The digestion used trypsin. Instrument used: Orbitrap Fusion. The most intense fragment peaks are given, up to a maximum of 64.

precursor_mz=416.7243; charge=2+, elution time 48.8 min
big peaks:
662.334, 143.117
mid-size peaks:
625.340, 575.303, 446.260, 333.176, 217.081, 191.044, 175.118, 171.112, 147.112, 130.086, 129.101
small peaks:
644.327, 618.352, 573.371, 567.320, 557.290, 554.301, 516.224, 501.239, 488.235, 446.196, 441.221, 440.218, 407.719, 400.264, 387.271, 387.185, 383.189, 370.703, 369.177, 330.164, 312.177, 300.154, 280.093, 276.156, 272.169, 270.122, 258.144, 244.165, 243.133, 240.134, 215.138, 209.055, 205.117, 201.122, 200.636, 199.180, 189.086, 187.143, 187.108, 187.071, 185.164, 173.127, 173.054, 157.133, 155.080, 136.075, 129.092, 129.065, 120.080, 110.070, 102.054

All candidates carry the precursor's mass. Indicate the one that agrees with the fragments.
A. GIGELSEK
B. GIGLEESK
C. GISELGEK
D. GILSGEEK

Which one? C, GISELGEK. b and y ions with a match: 5 for A, 3 for B, 10 for C and 5 for D.

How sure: 99%
Fragment annotation: imm E = 102.054 | y1-H2O = 129.101 | y1-NH3 = 130.086 | a2 = 143.117 | y1 = 147.112 | b2 = 171.112 | int(IS-CO) = 173.127 | int(GE) = 187.071 | int(SE-CO) = 189.086 | int(IS) = 201.122 | int(EL-CO) = 215.138 | int(SE) = 217.081 | b3-H2O = 240.134 | int(EL) = 243.133 | b3 = 258.144 | y2 = 276.156 | int(ELG) = 300.154 | int(ISE) = 330.164 | y3 = 333.176 | b4-H2O = 369.177 | b4 = 387.185 | parent-H2O++ = 407.719 | y4 = 446.260 | b6 = 557.290 | y5 = 575.303 | y6-H2O = 644.327 | y6 = 662.334